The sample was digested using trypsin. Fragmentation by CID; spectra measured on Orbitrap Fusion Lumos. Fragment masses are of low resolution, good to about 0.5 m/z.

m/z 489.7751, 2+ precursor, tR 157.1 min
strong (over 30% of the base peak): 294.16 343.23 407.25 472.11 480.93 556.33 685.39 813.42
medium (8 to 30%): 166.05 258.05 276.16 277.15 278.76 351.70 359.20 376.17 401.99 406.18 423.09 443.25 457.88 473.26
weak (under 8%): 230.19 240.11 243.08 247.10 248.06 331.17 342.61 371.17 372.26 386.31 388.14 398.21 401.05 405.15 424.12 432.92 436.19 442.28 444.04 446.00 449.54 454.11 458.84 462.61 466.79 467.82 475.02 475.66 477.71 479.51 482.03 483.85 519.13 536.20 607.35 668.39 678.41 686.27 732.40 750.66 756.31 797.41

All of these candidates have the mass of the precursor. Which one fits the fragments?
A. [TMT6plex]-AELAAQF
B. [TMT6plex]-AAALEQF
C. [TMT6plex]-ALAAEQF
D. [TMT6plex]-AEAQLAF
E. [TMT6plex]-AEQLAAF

The answer is B, [TMT6plex]-AAALEQF. A count of matched b and y ions gives 6 for A, 11 for B, 7 for C, 3 for D and 3 for E.

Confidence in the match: almost certain
Matched peaks: 166.05 y_1, 294.16 y_2, 423.09 y_3, 536.20 y_4, 607.35 y_5, 372.26 b_2, 443.25 b_3, 556.33 b_4, 685.39 b_5, 813.42 b_6, 276.16 y_2-H2O, 277.15 y_2-NH3, 405.15 y_3-H2O, 406.18 y_3-NH3, 480.93 precursor-H2O²⁺, 686.27 b_5 M+1